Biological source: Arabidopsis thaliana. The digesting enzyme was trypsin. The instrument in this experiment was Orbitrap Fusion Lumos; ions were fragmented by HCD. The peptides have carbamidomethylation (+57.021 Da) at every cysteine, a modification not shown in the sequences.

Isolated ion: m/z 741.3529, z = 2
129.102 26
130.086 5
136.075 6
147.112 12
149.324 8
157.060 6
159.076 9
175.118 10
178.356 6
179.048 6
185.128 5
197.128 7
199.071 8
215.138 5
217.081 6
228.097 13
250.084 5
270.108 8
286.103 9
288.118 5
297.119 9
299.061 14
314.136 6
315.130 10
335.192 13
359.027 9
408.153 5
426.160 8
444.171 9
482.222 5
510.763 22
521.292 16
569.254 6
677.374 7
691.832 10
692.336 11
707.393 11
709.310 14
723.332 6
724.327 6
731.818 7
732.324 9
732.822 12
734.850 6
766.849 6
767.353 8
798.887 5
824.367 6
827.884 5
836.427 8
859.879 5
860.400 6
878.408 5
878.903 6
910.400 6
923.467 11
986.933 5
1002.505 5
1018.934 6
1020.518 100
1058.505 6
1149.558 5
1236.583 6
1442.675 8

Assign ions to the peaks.
147.112	y1 +K
335.192	y3 +ST
521.292	y5 +SV
707.393	y7 +SV
836.427	y8 +E
923.467	y9 +S
1020.518	y10 +P
510.763	y10 2+
1149.558	y11 +E
1236.583	y12 +S
159.076	b2 +AS
129.102	y1-H2O
130.086	y1-NH3
1002.505	y10-H2O
228.097	b3-H2O
315.130	b4-H2O
444.171	b5-H2O
199.071	internal SE-H2O
217.081	internal SE
314.136	internal SEP

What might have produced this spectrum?
ASSSEPSESVSVSTK (high)

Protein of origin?
GST N-terminal domain-containing protein (Q8LAP7), residues 36 to 50; number of other genes with the same peptide: 3.

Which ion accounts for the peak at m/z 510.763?
m/z 510.763 is y10 2+: the last 10 residues (PSESVSVSTK), charge 2+.

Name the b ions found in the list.
b2.

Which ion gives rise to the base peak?
m/z: 1020.518 | Ion: y10 | Description: the last 10 residues (PSESVSVSTK), charge 1+